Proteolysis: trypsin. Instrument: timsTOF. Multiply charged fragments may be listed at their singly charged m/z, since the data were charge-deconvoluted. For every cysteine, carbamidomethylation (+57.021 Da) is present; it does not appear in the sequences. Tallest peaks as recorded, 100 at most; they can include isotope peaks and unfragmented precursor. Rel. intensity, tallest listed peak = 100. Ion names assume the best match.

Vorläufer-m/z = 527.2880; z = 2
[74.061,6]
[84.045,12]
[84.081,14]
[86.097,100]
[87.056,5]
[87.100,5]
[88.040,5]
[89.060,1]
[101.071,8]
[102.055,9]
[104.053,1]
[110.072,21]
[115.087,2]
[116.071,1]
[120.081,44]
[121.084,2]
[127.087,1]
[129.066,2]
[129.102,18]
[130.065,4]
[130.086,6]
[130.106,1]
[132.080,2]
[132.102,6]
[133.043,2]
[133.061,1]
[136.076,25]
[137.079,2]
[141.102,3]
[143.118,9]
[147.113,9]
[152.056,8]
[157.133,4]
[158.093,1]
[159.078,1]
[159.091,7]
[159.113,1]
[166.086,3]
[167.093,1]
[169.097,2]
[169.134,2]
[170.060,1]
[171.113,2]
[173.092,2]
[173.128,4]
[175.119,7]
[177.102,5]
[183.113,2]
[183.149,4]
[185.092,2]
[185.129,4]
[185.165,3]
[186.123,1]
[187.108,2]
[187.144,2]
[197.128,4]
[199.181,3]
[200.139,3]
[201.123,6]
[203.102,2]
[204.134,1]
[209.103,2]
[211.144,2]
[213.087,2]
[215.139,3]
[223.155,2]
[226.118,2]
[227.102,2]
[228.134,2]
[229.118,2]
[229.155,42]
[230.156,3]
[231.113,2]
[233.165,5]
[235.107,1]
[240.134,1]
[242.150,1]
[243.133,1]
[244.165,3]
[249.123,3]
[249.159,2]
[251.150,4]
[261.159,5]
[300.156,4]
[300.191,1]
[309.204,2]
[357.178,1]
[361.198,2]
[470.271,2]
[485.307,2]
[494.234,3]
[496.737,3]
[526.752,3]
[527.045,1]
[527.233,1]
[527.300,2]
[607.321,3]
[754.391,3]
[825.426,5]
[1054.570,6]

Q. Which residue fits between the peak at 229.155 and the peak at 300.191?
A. Observed 71.036, residue mass 71.037, matched to alanine (A).

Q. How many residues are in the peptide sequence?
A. A total of 9 residues.

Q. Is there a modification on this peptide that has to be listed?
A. No modifications to list.

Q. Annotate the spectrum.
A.
y1+: 132.10
y2+: 229.16
y3+: 300.19
b2+: 251.15
b4+: 494.23
b5+: 607.32
b6+: 754.39
b7+: 825.43
y2-H2O+: 211.14
b3-H2O+: 361.20
a2+: 223.16
int. AP-CO: 141.10
int. AP: 169.10
int. DL-CO: 201.12
int. DL: 229.12
int. LF-CO: 233.17
int. LQ: 242.15
int. LF: 261.16
int. LQD: 357.18
imm(Q-NH3): 84.05
imm(L/I): 86.10
imm(D): 88.04
imm(Q): 101.07
imm(H): 110.07
imm(F): 120.08
imm(L/I) iso1: 87.10
imm(F) iso1: 121.08
y2+ iso1: 230.16

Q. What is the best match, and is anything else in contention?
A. HLQDLFAPL 98%